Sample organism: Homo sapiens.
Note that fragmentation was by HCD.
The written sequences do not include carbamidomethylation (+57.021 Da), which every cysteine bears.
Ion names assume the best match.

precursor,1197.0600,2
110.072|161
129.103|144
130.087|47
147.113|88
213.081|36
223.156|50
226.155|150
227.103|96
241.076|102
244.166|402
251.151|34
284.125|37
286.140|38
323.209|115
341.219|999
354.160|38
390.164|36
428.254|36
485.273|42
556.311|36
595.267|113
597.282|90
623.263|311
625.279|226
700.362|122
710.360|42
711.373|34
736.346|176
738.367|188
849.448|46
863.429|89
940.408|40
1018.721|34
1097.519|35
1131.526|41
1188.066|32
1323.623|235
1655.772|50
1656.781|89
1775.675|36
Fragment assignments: y3 = 341.219; y2 = 244.166; y13 = 1323.623; Imm-H = 110.072; y2-H2O = 226.155; y1-H2O = 129.103; y8 = 700.362; y3-H2O = 323.209; internal PE = 227.103; y9 = 863.429; y1 = 147.113; internal HI-CO = 223.156; y1-NH3 = 130.087; y5 = 485.273; y4 = 428.254; y6 = 556.311; internal PEY = 390.164; y11 = 1097.519; internal HI = 251.151
Candidate sequences:
1. [Acetyl]-EVCHITCKPEYAYGSAGSPPK | probable, 90%
PTMs: acetylation on the N-terminus
Molecular formula: C104H157N27O34S2
Precursor mass error: +9.5 ppm
Protein's organism: Homo sapiens
Observed mass: 2392.105 Da
Stretches of unproven order: E1-K8, P9-E10, Y11-A12, G14-S15